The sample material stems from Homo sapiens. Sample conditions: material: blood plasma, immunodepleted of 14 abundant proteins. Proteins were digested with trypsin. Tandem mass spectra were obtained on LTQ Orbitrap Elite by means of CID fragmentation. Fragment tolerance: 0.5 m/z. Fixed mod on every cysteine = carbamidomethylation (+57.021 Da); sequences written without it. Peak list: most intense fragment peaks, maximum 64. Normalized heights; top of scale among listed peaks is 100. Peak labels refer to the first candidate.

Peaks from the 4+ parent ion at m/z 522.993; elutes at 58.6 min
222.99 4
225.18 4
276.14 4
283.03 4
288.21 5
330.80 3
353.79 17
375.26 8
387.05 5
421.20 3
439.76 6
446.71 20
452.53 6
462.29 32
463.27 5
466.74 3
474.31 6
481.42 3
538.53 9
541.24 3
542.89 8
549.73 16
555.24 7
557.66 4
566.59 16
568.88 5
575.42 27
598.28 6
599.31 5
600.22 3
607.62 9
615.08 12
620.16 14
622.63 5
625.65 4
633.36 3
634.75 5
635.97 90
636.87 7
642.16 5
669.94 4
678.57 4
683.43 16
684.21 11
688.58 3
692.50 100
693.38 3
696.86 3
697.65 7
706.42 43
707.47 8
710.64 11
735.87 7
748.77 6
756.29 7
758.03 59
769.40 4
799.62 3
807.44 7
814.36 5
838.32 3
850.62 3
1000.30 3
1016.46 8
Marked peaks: y2 = 276.14 | y6²⁺ = 353.79 | y3 = 375.26 | y4 = 462.29 | y4 M+1 = 463.27 | b9²⁺ = 549.73 | y5 = 575.42 | b10²⁺ = 607.62 | b11²⁺ = 635.97 | b12-H2O²⁺ = 683.43 | b12²⁺ = 692.50 | y6 = 706.42 | y6 M+1 = 707.47 | b13²⁺ = 758.03 | b14²⁺ = 814.36
Proposed peptides:
1) DDKHEQDMVN[Deamidated]GIMLSVEK (confidence 90%)
2) DDKHEQ[Deamidated]DMVNGIMLSVEK (confidence 5%)
Mods: deamidation on N10
Chemical formula: C86H141N23O33S2
Matched intensity: 60%
From protein: Apolipoprotein B-100 (APOB, P04114)
Protein positions: 743-760
Measured neutral mass: 2087.943 Da